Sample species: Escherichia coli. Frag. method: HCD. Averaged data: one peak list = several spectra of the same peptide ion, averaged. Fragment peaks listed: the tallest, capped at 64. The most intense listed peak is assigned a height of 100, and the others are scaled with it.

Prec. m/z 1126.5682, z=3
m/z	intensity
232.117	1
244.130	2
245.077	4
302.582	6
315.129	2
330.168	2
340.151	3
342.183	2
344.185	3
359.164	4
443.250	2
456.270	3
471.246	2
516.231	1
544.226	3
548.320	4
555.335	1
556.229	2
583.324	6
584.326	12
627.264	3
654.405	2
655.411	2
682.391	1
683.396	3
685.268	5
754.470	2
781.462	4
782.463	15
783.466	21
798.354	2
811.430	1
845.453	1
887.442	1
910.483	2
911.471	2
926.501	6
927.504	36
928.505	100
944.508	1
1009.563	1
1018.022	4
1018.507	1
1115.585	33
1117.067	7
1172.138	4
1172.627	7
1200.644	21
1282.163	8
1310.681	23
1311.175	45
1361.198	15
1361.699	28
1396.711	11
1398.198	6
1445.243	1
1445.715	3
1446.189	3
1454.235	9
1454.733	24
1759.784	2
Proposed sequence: LDEIDATGYGIPVFIATENEERVPAEYLPR, probable, 90%
PTMs: none
Theoretical neutral mass: 3376.6827 Da
Intensity explained: 54%
Backbone bonds with an ion: 12 of 29
Ions assigned: {"330.17": "a3", "340.15": "b3-H2O", "443.25": "a4", "471.25": "b4", "548.32": "y4", "845.45": "y7", "887.44": "y15²⁺", "926.50": "y8-H2O", "927.50": "y8-NH3", "944.51": "y8", "1115.59": "y19²⁺", "1172.14": "y20²⁺", "1172.63": "y20²⁺ iso1", "1200.64": "y21²⁺", "1282.16": "y22²⁺", "1310.68": "y23²⁺", "1311.18": "y23²⁺ iso1", "1361.20": "y24²⁺", "1361.70": "y24²⁺ iso1", "1396.71": "y25²⁺", "1445.24": "y26-H2O²⁺", "1445.72": "y26-NH3²⁺", "1454.24": "y26²⁺", "1454.73": "y12-H2O"}